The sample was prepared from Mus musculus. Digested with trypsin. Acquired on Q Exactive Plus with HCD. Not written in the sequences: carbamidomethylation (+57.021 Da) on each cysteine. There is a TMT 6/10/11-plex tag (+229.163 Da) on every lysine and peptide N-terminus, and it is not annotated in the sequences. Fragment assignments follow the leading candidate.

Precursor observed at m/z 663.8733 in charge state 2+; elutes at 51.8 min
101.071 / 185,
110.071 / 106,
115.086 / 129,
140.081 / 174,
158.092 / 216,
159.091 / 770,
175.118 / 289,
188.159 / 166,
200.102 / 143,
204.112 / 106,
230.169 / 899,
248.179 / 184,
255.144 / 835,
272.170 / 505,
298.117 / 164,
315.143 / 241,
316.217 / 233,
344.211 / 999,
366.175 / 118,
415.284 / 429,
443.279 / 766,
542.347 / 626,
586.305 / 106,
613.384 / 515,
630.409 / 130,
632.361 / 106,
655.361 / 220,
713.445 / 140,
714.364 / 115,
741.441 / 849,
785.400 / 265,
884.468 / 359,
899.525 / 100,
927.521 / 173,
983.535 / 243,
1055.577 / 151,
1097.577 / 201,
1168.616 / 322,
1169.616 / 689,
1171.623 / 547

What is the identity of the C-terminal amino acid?
R, that is, arginine.

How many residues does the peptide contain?
Its length is 9 residues.

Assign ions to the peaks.
| m/z | ion |
|---|---|
| 175.118 | y_1 |
| 272.170 | y_2 |
| 586.305 | y_4 |
| 714.364 | y_5 |
| 785.400 | y_6 |
| 884.468 | y_7 |
| 983.535 | y_8 |
| 344.211 | b_1 |
| 443.279 | b_2 |
| 542.347 | b_3 |
| 613.384 | b_4 |
| 741.441 | b_5 |
| 927.521 | b_6 |
| 1055.577 | b_7 |
| 158.092 | y_1-17 |
| 255.144 | y_2-17 |
| 316.217 | a_1 |
| 415.284 | a_2 |
| 713.445 | a_5 |
| 899.525 | a_6 |
| 655.361 | precursor-17(2+) |
| 200.102 | internal AQ |
| 315.143 | internal QW |
| 101.071 | imm. Q |
| 159.091 | imm. W |
| 230.169 | whole tag |

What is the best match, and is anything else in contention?
NVVAQWQPR (confidence 99%)

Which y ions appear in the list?
y1, y2, y4, y5, y6, y7 and y8.

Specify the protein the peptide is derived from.
Tuftelin-interacting protein 11 (Tfip11, Q9ERA6), residues 492 to 500.

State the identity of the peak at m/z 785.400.
The ion observed at m/z 785.400 is y_6. It represents the last 6 residues (AQWQPR), charge 1+.